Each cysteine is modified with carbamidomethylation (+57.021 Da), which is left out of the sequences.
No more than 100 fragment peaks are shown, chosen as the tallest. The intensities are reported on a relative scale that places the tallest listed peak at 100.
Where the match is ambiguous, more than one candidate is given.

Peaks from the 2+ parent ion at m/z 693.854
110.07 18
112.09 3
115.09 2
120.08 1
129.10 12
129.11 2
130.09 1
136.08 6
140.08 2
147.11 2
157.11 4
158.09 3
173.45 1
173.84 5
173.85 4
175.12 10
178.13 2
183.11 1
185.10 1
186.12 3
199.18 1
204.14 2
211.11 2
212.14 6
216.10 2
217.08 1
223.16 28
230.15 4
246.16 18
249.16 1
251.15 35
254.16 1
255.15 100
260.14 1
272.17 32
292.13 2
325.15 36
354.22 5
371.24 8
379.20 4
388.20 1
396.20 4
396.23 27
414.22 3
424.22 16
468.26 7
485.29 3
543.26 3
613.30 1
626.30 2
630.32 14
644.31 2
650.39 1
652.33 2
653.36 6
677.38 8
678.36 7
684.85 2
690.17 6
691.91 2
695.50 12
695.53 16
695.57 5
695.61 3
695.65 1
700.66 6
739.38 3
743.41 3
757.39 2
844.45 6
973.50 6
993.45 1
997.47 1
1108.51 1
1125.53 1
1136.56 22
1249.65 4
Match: HLYETIPATDAR (confidence 0.99)
Theoretical neutral mass: 1385.6939 Da | Explained intensity: 36% | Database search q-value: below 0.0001 | Observed mass: 1385.693 Da | Stretches of unproven order: P7-D10
Peak labels:
110.07 → imm. H
112.09 → imm. R-17
129.11 → imm. R
136.08 → imm. Y
157.11 → y1-18
158.09 → y1-17
175.12 → y1
223.16 → a2
246.16 → y2
251.15 → b2
379.20 → b6^2
396.20 → b3-18
414.22 → b3
543.26 → b4
613.30 → y6-17
626.30 → b5-18
630.32 → y6
644.31 → b5
684.85 → precursor-18^2
739.38 → b6-18
743.41 → y7
757.39 → b6
844.45 → y8
973.50 → y9
1136.56 → y10
1249.65 → y11

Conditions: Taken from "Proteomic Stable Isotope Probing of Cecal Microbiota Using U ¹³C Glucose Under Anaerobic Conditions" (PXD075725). Recorded for this sample: organism: mouse cecal microbiota; treatment: 100% U-13C glucose labelling; medium: deoxygenated M9 medium with 0.3 g/L sodium thioglycolate; setting: anaerobic incubation. Digestion was done with trypsin. Spectra were acquired by HCD fragmentation; the instrument was Orbitrap Fusion Lumos.